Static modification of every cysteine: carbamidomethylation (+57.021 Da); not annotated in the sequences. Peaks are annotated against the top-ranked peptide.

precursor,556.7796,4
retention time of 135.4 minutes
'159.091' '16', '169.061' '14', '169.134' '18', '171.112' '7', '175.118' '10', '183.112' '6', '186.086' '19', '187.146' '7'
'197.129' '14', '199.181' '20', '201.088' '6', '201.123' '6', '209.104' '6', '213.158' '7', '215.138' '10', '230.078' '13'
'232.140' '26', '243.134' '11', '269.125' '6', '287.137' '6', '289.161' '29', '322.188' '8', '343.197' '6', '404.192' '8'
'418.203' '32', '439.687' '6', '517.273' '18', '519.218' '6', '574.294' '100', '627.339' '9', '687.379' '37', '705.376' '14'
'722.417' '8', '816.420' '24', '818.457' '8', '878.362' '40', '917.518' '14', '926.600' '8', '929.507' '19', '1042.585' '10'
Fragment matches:
159.09 immonium W
175.12 y1
232.14 y2
404.19 y4
439.69 y8²⁺
519.22 y5
878.36 y8
Rank 1: AGLAHLWFVTLHPFDDGN(deam)GR
ID confidence: likely
Measured neutral mass: 2223.089 Da

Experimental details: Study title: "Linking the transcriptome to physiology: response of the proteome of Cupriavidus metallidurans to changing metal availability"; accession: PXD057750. The sample comes from Cupriavidus metallidurans CH34. Sample conditions: medium: Tris-buffered mineral salt medium with sodium gluconate. Proteins were cut into peptides with trypsin. Recorded with HCD fragmentation (instrument: Orbitrap Exploris 480).